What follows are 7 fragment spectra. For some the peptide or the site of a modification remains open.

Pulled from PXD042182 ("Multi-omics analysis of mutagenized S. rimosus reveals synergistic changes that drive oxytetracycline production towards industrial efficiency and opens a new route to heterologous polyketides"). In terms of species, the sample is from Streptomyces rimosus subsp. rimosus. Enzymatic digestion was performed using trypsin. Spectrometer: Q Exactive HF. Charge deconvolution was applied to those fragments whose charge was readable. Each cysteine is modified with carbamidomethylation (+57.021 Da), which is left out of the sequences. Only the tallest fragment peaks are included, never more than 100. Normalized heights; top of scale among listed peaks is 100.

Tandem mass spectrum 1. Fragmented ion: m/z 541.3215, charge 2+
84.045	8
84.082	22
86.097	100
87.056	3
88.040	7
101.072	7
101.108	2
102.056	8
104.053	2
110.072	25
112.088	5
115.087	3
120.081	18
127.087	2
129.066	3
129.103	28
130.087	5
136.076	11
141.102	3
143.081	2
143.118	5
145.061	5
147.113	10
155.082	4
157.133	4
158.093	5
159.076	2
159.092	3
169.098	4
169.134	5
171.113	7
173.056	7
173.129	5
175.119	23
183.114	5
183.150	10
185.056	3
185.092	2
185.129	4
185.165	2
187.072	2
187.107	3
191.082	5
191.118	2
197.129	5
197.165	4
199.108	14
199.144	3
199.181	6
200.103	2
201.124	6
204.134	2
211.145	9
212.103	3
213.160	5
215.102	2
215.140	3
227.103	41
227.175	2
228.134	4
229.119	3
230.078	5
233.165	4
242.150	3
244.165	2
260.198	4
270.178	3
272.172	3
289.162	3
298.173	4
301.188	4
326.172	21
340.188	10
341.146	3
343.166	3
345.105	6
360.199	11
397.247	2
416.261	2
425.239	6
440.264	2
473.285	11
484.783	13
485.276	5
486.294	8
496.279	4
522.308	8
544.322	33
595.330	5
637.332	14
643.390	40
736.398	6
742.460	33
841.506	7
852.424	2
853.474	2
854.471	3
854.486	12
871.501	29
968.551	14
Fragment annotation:
84.045	immonium E-H2O
86.097	immonium L/I
101.072	int. AG-CO
102.056	immonium E
112.088	immonium R-NH3
129.066	int. AG
143.118	int. VA-CO
157.133	int. AI-CO
158.093	y(1)-NH3
171.113	int. VA
175.119	y(1)
183.150	a(2)
185.129	int. AI
199.108	int. PE-CO
199.144	int. VV
201.124	int. EV-CO
211.145	b(2)
227.103	int. PE
229.119	int. EV
242.150	int. IAG
289.162	y(3)
326.172	int. PEV
340.188	b(3)
360.199	y(4)
425.239	int. PEVV
473.285	y(5)
484.783	y(10)²⁺
496.279	int. PEVVA
544.322	y(6)
643.390	y(7)
742.460	y(8)
854.471	y(9)-NH3
871.501	y(9)
968.551	y(10)
Rank 1: IPEVVAIAGGR
Probability: 0.99
Next best: n/a

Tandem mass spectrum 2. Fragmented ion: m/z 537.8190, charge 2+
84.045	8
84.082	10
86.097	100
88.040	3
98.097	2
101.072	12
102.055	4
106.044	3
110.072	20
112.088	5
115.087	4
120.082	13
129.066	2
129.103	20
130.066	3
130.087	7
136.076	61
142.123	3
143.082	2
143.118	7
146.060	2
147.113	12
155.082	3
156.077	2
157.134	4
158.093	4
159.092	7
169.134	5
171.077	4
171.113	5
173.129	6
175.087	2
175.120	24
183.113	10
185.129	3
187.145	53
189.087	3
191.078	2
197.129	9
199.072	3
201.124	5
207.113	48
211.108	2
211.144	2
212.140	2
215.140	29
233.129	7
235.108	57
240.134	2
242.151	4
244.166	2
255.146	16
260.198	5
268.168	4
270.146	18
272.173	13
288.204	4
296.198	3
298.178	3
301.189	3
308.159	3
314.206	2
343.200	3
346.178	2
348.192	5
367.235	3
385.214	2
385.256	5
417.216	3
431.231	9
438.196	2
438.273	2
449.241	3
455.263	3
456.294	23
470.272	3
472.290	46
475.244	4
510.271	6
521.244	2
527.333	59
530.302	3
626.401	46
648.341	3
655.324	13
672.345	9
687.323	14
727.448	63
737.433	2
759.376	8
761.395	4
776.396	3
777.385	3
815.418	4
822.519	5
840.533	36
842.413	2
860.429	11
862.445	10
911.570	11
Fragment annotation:
86.097	immonium L/I
112.088	immonium R-NH3
115.087	int. AA-CO
136.076	immonium Y
143.082	int. AA
143.118	int. VA-CO
157.134	int. AL-CO
158.093	y(1)-NH3
171.113	int. VA
173.129	int. TV-CO
175.120	y(1)
183.113	int. TV-H2O
185.129	int. AL
187.145	int. LT-CO
197.129	int. LT-H2O
201.124	int. TV
207.113	a(2)
211.144	int. LP
215.140	int. LT
235.108	b(2)
242.151	int. VAA
255.146	y(2)-NH3
272.173	y(2)
296.198	int. LTV-H2O
314.206	int. LTV
343.200	int. TVAA
348.192	b(3)
385.256	y(3)
431.231	b(4)-H2O
449.241	b(4)
456.294	y(4)
527.333	y(5)
530.302	b(5)-H2O
626.401	y(6)
727.448	y(7)
822.519	y(8)-H2O
840.533	y(8)
911.570	y(9)
Rank 1: YALTVAALPR
Probability: 0.99
Next best: n/a

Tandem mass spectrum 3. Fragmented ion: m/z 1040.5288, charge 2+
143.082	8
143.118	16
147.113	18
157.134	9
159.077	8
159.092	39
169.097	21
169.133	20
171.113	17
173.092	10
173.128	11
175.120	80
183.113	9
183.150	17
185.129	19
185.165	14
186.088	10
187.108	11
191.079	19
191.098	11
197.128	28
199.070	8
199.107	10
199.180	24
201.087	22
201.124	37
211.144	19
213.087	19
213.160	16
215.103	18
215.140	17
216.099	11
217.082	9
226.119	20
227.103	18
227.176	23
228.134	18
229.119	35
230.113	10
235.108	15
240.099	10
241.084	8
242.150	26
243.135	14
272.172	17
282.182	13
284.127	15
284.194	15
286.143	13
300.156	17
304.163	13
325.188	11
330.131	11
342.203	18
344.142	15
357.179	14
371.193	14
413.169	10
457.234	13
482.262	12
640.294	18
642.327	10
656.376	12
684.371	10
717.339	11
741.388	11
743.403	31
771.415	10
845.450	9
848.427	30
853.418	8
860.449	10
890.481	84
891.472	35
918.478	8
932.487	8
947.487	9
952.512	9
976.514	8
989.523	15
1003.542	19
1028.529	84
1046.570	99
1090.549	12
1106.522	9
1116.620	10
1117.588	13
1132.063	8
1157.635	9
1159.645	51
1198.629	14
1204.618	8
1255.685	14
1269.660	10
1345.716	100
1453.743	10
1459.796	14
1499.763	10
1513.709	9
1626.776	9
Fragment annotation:
159.092	immonium W
175.120	y(1)
228.134	int. GGL
235.108	b(2)
304.163	y(2)
482.262	int. PAALE
656.376	y(6)
743.403	y(7)
890.481	y(8)
989.523	y(9)
1046.570	y(10)
1159.645	y(11)
1345.716	y(12)
Rank 1: SFASDGGLWIGVFSPAALER
Probability: 0.99
Next best: n/a

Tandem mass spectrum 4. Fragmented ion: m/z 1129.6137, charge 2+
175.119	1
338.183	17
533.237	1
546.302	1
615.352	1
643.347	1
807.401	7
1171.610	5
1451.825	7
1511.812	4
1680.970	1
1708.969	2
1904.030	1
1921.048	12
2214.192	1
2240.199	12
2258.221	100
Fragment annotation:
175.119	y(1)
338.183	y(2)
533.237	y(4)-NH3
807.401	y(7)
1451.825	b(15)
1680.970	a(18)
1708.969	b(18)
1904.030	b(20)-NH3
1921.048	b(20)
2258.221	p
Rank 1: RPLVAILSGAGISTDSGIPDYR
Probability: 0.60
Next best: n/a

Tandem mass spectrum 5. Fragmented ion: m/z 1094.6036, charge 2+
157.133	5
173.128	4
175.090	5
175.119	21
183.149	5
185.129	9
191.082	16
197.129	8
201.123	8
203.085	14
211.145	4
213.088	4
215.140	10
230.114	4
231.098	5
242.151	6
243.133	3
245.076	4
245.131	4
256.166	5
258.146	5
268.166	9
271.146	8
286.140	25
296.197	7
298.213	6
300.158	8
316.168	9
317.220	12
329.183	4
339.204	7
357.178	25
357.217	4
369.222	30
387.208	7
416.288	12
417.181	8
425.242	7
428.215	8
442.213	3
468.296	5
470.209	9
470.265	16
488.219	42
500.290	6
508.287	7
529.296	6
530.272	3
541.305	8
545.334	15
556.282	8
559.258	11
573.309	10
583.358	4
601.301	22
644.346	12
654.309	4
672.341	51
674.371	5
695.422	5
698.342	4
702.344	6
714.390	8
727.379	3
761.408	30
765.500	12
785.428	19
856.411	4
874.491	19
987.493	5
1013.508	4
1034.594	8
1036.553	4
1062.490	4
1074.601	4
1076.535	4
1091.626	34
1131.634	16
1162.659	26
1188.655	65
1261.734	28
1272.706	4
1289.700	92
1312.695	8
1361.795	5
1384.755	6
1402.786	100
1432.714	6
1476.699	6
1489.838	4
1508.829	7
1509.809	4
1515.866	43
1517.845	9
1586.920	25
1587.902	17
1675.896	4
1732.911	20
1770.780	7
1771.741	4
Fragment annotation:
157.133	a(2)
175.119	y(1)
185.129	b(2)
256.166	b(3)
339.204	b(4)-H2O
357.217	b(4)
369.222	y(3)
468.296	y(4)
573.309	y(12)-NH3²⁺
765.500	y(7)
1034.594	y(10)
1074.601	y(11)-NH3
1091.626	y(11)
1162.659	y(12)
1261.734	y(13)
1489.838	y(15)
1675.896	y(17)
1732.911	y(18)
Rank 1: IAATVGGEEVVAGPGDAIIVPPR
Probability: 0.99
Next best: n/a
Likely interfering peptide: AMLGDIAILTGGTVISEEVGLK, charge 2, m/z 1094.10; its peaks: b(2) 203.085, b(3) 316.168, y(3) 317.220, y(4) 416.288, b(5) 488.219, y(5) 545.334, b(6) 601.301, b(7) 672.341, y(6) 674.371, y(7) 761.408, b(8) 785.428, y(8) 874.491, y(11) 1131.634, y(12) 1188.655, y(13) 1289.700, y(14) 1402.786, y(15) 1515.866

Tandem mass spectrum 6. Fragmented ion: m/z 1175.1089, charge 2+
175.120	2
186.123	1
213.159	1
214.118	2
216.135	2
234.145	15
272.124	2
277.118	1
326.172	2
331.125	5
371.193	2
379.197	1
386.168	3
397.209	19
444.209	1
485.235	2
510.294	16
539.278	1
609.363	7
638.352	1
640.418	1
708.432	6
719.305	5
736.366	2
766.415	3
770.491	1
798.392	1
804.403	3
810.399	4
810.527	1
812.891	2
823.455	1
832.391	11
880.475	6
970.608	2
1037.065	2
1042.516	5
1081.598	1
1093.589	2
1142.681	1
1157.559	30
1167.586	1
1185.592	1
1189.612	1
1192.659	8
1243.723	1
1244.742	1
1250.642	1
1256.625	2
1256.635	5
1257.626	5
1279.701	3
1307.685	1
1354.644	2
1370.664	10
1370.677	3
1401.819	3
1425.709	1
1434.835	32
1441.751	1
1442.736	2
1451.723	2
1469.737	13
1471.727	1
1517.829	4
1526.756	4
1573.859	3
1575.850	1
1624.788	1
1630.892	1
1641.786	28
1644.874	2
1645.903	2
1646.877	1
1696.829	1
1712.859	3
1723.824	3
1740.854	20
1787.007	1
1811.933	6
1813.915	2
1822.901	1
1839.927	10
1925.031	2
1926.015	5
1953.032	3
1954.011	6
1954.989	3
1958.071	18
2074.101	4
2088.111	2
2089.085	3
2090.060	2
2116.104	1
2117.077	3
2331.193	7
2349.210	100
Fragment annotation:
186.123	int. VN-CO
213.159	int. VL
214.118	int. VN
216.135	y(2)-H2O
234.145	y(2)
272.124	int. VGD
277.118	b(2)
326.172	int. PLD
371.193	int. VGDV
379.197	y(3)-H2O
386.168	int. NVGD
397.209	y(3)
510.294	y(4)
609.363	y(5)
638.352	int. PLDVNV
708.432	y(6)
719.305	b(6)
804.403	a(7)
812.891	b(15)-NH3²⁺
823.455	y(7)
832.391	b(7)
880.475	y(8)
1037.065	y(19)²⁺
1042.516	b(9)
1093.589	y(10)
1157.559	b(10)
1192.659	y(11)
1256.625	b(11)
1307.685	y(12)
1370.664	b(12)
1441.751	a(13)
1451.723	b(13)-H2O
1469.737	b(13)
1517.829	y(14)
1526.756	b(14)
1630.892	y(15)
1641.786	b(15)
1712.859	a(16)
1723.824	b(16)-NH3
1740.854	b(16)
1787.007	y(16)
1811.933	a(17)
1822.901	b(17)-NH3
1839.927	b(17)
1953.032	b(18)
1958.071	y(18)
2349.210	p
Rank 1: FEDGNRLPLDVNVGDVVLYSK
Probability: 0.99
Next best: n/a

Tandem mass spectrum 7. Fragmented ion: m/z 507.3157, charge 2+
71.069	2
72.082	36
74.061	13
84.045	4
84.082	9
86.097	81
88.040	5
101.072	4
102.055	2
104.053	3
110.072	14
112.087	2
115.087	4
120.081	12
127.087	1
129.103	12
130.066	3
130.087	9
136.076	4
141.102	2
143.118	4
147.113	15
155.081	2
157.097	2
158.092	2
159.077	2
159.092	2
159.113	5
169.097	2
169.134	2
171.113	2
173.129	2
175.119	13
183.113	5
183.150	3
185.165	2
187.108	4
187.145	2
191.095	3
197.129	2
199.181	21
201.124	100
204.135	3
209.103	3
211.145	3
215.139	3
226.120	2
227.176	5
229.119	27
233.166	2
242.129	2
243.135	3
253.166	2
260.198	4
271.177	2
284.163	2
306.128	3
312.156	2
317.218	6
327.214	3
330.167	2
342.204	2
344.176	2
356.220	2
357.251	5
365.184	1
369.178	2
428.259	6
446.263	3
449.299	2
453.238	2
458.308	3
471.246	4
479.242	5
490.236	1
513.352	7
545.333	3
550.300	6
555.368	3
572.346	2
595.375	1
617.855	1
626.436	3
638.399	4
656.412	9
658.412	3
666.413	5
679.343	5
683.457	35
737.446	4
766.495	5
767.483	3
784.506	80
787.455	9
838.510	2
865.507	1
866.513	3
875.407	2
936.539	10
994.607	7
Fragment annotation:
72.082	immonium V
84.045	immonium E-H2O
84.082	immonium K-NH3
86.097	immonium L/I
102.055	immonium E
129.103	y(1)-H2O
130.087	y(1)-NH3
147.113	y(1)
187.108	y(2)-NH3
199.181	a(2)
204.135	y(2)
227.176	b(2)
317.218	y(3)
342.204	int. EIV
356.220	b(3)
446.263	y(4)
471.246	int. EIVE
545.333	y(5)
658.412	y(6)
787.455	y(7)
Rank 1: LIEIVEIGK
Probability: 0.99
Next best: n/a